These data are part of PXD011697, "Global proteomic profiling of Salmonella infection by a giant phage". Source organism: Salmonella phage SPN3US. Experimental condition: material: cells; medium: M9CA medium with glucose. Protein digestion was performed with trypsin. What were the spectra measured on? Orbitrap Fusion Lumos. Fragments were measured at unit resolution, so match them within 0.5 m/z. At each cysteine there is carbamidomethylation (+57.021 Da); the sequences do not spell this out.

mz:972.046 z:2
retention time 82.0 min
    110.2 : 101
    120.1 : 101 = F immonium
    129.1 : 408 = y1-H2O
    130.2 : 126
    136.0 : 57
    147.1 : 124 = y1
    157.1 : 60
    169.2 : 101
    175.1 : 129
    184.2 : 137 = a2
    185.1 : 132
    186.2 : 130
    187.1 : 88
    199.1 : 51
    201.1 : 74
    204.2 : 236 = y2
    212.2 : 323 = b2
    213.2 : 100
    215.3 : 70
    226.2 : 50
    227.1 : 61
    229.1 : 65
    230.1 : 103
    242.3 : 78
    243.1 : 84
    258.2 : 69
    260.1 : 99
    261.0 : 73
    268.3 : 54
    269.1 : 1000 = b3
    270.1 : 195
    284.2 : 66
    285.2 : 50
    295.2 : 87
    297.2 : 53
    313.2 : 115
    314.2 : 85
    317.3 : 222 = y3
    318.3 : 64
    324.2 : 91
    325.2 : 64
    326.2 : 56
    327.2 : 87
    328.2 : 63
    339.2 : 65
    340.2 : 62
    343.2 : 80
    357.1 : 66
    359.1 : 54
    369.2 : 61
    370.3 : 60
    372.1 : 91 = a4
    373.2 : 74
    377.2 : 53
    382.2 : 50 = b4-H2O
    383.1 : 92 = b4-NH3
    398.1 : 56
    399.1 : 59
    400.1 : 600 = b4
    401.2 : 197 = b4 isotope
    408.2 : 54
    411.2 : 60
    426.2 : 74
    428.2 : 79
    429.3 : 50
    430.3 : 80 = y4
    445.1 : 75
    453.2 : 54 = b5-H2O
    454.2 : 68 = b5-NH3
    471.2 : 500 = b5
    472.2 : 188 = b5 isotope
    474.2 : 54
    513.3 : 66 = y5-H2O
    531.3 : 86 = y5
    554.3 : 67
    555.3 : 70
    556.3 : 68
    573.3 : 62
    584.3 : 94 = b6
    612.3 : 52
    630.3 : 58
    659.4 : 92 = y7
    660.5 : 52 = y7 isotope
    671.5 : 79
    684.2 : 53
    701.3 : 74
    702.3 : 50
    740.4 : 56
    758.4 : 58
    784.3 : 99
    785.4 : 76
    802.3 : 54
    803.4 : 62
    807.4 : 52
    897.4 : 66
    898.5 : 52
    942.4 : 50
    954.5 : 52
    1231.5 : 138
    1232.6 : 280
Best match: (+26)-NAGMALKPGGTLFGATILGK - fairly confident, 90%
Mods: an acetaldehyde adduct on the N-terminus
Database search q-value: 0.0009